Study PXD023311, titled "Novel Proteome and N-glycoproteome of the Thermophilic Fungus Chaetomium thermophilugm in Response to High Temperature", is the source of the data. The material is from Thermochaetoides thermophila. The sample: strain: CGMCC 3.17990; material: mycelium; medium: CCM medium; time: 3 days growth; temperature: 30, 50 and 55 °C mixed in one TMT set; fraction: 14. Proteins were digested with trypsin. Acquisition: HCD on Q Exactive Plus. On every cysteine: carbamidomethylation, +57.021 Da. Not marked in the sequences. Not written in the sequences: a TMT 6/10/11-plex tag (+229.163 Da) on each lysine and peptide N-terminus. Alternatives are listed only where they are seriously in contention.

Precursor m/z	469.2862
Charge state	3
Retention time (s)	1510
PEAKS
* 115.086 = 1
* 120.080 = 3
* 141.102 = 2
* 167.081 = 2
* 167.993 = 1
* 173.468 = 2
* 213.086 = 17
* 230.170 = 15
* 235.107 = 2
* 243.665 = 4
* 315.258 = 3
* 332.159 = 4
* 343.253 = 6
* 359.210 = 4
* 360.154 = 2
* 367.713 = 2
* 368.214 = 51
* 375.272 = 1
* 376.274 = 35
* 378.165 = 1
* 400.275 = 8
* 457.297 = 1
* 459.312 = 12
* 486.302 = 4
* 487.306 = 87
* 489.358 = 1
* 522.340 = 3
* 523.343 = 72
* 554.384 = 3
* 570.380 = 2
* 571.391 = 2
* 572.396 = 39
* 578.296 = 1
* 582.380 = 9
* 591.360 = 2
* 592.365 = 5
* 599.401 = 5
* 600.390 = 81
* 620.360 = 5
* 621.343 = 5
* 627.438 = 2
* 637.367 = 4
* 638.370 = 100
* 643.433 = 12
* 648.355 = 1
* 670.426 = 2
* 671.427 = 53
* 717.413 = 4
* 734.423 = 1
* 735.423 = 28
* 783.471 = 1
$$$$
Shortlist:
#1 LGSIAPN(deam)FK (99%)
PTMs: deamidation on N7 | Formula: C60[13C]8H110N12[15N]2O17 | Bond coverage: 8 of 8 | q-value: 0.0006 | Source protein: Putative mitochondrial peroxiredoxin prx1 protein (CTHT_0047710, G0SAT5) | Residues: 12-20 | Observed mass: 1404.837 Da
Ions assigned: F immonium 120.08, internal PN(deam) 213.09, tag ion 230.17, a1 315.26, b1 343.25, internal PN(deam)F 360.15, y4(2+) 368.21, y1 376.27, b2 400.28, a3 459.31, b3 487.31, y2 523.34, a4 572.40, b4-H2O 582.38, b4 600.39, y3-H2O 620.36, y3-NH3 621.34, y3 638.37, a5 643.43, b5 671.43, y4-H2O 717.41, y4 735.42